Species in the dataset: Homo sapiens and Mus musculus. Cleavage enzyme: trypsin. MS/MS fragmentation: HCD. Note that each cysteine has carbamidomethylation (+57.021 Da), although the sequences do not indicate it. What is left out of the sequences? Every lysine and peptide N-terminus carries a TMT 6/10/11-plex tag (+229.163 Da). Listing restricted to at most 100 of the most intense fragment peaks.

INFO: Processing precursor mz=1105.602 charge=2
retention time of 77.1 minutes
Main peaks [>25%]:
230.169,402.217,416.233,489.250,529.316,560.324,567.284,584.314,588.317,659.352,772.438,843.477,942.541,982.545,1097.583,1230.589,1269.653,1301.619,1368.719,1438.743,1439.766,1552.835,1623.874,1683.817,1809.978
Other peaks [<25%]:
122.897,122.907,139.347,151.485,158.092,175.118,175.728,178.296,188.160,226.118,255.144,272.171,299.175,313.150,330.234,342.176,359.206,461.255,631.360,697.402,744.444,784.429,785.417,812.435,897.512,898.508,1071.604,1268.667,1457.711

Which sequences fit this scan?
GDSVALAVQNELSIPQSPR 0.99

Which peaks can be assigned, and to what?
y1: 175.118
y2: 272.171
y3: 359.206
y5: 584.314
y6: 697.402
y7: 784.429
y8: 897.512
y11: 1268.667
b2: 402.217
b3: 489.250
b4: 588.317
b5: 659.352
b6: 772.438
b7: 843.477
b8: 942.541
y1-NH3: 158.092
y2-NH3: 255.144
y3-NH3: 342.176
y5-NH3: 567.284
a3: 461.255
a4: 560.324
a5: 631.360
a6: 744.444
internal PQ: 226.118
internal PQS: 313.150
tag ion: 230.169
y8 13C: 898.508
Likely interfering peptide: ADLPEGVAPPGLSPAEFCR, charge 2, m/z 1106.57; its peaks: b2 416.233, b3 529.316, b6 812.435, y11 1230.589, y14 1457.711, y16 1683.817